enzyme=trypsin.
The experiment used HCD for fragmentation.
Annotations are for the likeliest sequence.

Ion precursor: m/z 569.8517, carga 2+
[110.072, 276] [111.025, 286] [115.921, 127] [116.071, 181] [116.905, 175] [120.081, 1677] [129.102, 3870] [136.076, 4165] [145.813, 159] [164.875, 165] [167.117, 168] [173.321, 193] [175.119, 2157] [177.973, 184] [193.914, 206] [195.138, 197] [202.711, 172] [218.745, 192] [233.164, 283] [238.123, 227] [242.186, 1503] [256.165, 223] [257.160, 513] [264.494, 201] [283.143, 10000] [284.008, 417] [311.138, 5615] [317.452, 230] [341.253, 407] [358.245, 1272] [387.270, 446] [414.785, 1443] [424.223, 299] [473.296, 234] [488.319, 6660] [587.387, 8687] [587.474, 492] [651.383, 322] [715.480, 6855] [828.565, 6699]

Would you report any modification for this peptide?
None.

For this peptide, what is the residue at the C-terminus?
Arginine (R).

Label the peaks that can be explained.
{"y1": 175.119, "y3": 387.270, "y4": 488.319, "y5": 587.387, "y6": 715.480, "y6^2": 358.245, "y7": 828.565, "y7^2": 414.785, "b2": 311.138, "b3": 424.223, "b5": 651.383, "y2-NH3": 257.160, "a2": 283.143, "LK internal": 242.186, "LKV internal": 341.253, "F immonium": 120.081, "Y immonium": 136.076}

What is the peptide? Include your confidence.
1) YFLKVTIVR 0.99

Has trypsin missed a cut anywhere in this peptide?
The missed-cleavage count is 1, with no cut after K4.

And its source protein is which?
Vacuolar protein sorting-associated protein 26A (VPS26A, O75436), residues 130 to 138.